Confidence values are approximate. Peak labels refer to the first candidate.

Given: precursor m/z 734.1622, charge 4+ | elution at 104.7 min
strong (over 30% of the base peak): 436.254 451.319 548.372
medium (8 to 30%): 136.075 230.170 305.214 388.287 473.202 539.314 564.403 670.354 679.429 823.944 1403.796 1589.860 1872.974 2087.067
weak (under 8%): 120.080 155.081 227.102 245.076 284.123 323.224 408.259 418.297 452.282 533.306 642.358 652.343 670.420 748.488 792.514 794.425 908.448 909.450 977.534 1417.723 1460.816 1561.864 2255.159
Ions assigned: y1 +K[TMTpro] at 451.32; y2 +P at 548.37; y4 +SL at 748.49; b1 +[TMTpro]-F at 452.28; b2 +S at 539.31; b3 +M at 670.35; b7 at 1403.80; b8 +G at 1460.82; b9 +E at 1589.86; b10++ +G at 823.94; b12 +PE at 1872.97; b14 +VD at 2087.07; b3-H2O at 652.34; b16-H2O at 2255.16; a3 at 642.36; a9 at 1561.86; int(PG) at 155.08; int(PE) at 227.10; int(EGP) at 284.12; imm. F at 120.08; cleaved tag at 305.21
Proposed peptide: [TMTpro]-FSMPGFK[TMTpro]GEGPEVDVSLPK[TMTpro]
Probability correct: 99%
Modified residues: a TMTpro tag on the N-terminus, a TMTpro tag on K7 and a TMTpro tag on K19
Chemical formula: C116[13C]21H216N24[15N]6O37S
Precursor mass error: +0.2 ppm
Explained intensity: 69%
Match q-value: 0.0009
Protein: AHNAK nucleoprotein (Ahnak, E9Q616)
Order taken from the database: P4-K7, P11-E12, V13-D14, S16-L17

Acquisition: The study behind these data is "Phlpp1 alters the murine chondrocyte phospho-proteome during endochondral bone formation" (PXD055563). Species of origin: Mus musculus. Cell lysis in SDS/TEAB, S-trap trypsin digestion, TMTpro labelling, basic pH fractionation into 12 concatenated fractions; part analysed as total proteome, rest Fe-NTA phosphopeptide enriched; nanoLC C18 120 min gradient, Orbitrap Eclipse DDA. The sample: material: chondrocytes; extract: total protein (unenriched); fraction: 03. Peptides were produced with trypsin as the protease.